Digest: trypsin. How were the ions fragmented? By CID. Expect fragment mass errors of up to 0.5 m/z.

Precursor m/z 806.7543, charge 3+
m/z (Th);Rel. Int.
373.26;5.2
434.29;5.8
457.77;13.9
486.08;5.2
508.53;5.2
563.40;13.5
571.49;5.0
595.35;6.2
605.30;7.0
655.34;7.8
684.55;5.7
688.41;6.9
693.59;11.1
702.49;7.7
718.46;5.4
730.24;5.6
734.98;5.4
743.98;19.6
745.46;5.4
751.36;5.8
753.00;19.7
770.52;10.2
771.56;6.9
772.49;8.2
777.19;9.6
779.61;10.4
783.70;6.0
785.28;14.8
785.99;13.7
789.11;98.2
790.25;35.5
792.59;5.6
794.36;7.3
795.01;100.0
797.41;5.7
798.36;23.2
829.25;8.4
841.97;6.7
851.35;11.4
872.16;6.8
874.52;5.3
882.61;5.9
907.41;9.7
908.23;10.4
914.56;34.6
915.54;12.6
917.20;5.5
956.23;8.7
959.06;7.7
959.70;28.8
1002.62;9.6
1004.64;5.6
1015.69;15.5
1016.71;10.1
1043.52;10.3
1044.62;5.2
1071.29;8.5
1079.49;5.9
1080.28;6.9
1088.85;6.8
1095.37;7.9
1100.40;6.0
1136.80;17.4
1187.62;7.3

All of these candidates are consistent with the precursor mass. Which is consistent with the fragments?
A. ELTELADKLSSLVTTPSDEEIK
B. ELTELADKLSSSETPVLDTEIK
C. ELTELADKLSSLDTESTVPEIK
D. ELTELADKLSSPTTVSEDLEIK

Choice B, ELTELADKLSSSETPVLDTEIK. Matching the b and y ions to the spectrum gives 9 for A, 17 for B, 9 for C and 12 for D.

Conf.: 99%
Explained peaks: 457.77 [y8++] | 605.30 [y5+] | 693.59 [b13-H2O++] | 702.49 [b13++] | 718.46 [y6+] | 743.98 [b14-H2O++] | 753.00 [b14++] | 772.49 [b7+] | 851.35 [b16++] | 907.41 [b17++] | 914.56 [y8+] | 915.54 [y8+ 13C] | 917.20 [y17++] | 956.23 [b18-H2O++] | 1015.69 [y9+ or b19++] | 1071.29 [b20-H2O++] | 1088.85 [y20++] | 1136.80 [b21++] | 1187.62 [b11+]